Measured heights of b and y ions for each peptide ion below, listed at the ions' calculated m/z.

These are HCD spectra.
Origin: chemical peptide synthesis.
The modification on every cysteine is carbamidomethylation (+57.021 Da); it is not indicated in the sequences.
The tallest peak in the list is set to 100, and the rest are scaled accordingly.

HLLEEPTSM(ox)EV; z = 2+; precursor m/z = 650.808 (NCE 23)
118.086 5 <y1>
247.129 24 <y2>
251.150 13 <b2>
364.234 8 <b3>
394.164 27 <y3>
410.714 4 <b7²⁺>
454.230 3 <b8²⁺>
481.196 21 <y4>
493.277 23 <b4>
527.747 9 <b9²⁺>
582.244 3 <y5>
592.269 50 <b10²⁺>
622.320 100 <b5>
679.297 56 <y6>
719.372 5 <b6>
808.339 9 <y7>
820.420 62 <b7>
907.452 46 <b8>
937.382 2 <y8>
1050.466 2 <y9>
1054.487 66 <b9>
1183.530 26 <b10>

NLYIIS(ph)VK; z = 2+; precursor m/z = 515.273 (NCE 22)
147.113 3 <y1>
228.134 45 <b2>
246.181 2 <y2>
391.198 23 <b3>
401.709 2 <y6²⁺>
413.180 7 <y3>
458.251 4 <y7²⁺>
504.282 6 <b4>
526.264 11 <y4>
617.366 1 <b5>
639.348 28 <y5>
802.411 100 <y6>
915.495 2 <y7>

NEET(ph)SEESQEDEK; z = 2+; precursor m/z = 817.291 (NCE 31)
147.113 20 <y1>
244.093 97 <b2>
276.155 43 <y2>
373.135 37 <b3>
391.182 41 <y3>
520.225 30 <y4>
648.284 18 <y5>
735.316 100 <y6>
864.358 72 <y7>
993.401 65 <y8>
1080.433 53 <y9>
1261.447 14 <y10>

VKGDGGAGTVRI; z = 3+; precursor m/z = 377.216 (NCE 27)
132.102 2 <y1>
194.139 1 <y3²⁺>
228.171 4 <b2>
229.124 2 <b5²⁺>
244.663 10 <y4²⁺>
257.635 5 <b6²⁺>
273.174 3 <y5²⁺>
288.203 16 <y2>
293.153 3 <b7²⁺>
387.271 68 <y3>
400.219 4 <b4>
457.241 4 <b5>
488.319 37 <y4>
499.773 1 <b11²⁺>
514.262 55 <b6>
515.786 8 <y11²⁺>
545.341 100 <y5>
585.299 12 <b7>
616.378 7 <y6>
642.321 7 <b8>
730.421 1 <y8>

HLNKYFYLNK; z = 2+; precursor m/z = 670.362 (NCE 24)
147.113 13 <y1>
251.150 97 <b2>
261.156 46 <y2>
365.193 10 <b3>
374.240 18 <y3>
483.745 4 <b7²⁺>
488.269 1 <y7²⁺>
493.288 10 <b4>
537.303 17 <y4>
540.287 11 <b8²⁺>
597.309 14 <b9²⁺>
601.832 22 <y9²⁺>
656.352 6 <b5>
684.372 11 <y5>
803.420 12 <b6>
847.435 19 <y6>
966.483 18 <b7>
975.530 14 <y7>
1079.567 42 <b8>
1089.573 100 <y8>
1193.610 10 <b9>
1202.657 25 <y9>

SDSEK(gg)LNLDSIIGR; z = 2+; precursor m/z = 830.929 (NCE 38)
175.119 15 <y1>
203.066 19 <b2>
232.140 30 <y2>
290.098 10 <b3>
345.224 21 <y3>
419.141 5 <b4>
458.309 8 <y4>
545.341 75 <y5>
660.367 38 <y6>
773.452 31 <y7>
887.495 100 <y8>
1000.579 92 <y9>
1242.716 17 <y10>
1371.759 3 <y11>
1458.791 2 <y12>

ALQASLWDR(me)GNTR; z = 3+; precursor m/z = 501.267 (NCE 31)
175.119 3 <y1>
185.128 11 <b2>
309.178 11 <y5²⁺>
313.187 7 <b3>
366.691 7 <y6²⁺>
384.224 1 <b4>
447.231 3 <y4>
459.731 18 <y7²⁺>
516.273 8 <y8²⁺>
559.789 30 <y9²⁺>
595.307 78 <y10²⁺>
659.337 100 <y11²⁺>
715.879 3 <y12²⁺>

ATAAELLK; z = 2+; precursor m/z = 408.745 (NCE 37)
147.113 80 <y1>
173.092 85 <b2>
244.129 26 <b3>
260.197 100 <y2>
373.281 48 <y3>
502.324 24 <y4>
573.361 56 <y5>
644.398 46 <y6>
745.445 7 <y7>